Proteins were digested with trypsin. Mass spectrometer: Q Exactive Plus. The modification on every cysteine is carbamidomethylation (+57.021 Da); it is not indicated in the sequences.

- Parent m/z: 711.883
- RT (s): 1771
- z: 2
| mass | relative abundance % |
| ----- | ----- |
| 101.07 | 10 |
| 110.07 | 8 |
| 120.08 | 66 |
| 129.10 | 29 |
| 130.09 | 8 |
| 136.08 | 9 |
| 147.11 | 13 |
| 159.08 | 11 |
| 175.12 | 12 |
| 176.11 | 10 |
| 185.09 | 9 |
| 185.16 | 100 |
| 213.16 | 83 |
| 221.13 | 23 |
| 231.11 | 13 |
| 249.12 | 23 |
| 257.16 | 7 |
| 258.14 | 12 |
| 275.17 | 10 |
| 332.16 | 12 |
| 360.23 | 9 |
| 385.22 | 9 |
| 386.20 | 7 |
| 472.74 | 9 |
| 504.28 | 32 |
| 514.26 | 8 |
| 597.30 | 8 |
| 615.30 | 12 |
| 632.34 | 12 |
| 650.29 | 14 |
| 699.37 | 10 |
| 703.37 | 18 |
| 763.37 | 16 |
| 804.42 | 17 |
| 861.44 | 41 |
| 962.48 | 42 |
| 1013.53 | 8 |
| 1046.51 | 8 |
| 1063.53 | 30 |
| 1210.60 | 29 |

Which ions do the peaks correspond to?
[(147.11, "y1+"), (275.17, "y2+"), (504.28, "y4+"), (632.34, "y5+"), (703.37, "y6+"), (804.42, "y7+"), (861.44, "y8+"), (962.48, "y9+"), (1063.53, "y10+"), (1210.60, "y11+"), (213.16, "b2+"), (360.23, "b3+"), (129.10, "y1-H2O+"), (130.09, "y1-NH3+"), (257.16, "y2-H2O+"), (258.14, "y2-NH3+"), (385.22, "y3-H2O+"), (386.20, "y3-NH3+"), (615.30, "y5-NH3+"), (472.74, "y9-H2O++"), (1046.51, "y10-NH3+"), (185.16, "a2+"), (159.08, "int. TG"), (221.13, "int. FT-CO"), (231.11, "int. FT-H2O"), (249.12, "int. FT"), (101.07, "immonium Q"), (120.08, "immonium F")]

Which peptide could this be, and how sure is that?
{"LVFTTGTAQTQQK": "very strong, 99%"}

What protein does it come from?
Plastid lipid-associated protein/fibrillin conserved domain-containing protein (PTTT1_LOCUS33885, A0A8J9X5W4), residues 111 to 123.

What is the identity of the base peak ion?
The peak at m/z 185.16 is the ion a2+, which here means the first 2 residues (LV), charge 1+, minus CO.

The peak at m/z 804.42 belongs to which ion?
The ion observed at m/z 804.42 is y7+. It represents the last 7 residues (TAQTQQK), charge 1+.

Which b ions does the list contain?
b2 and b3.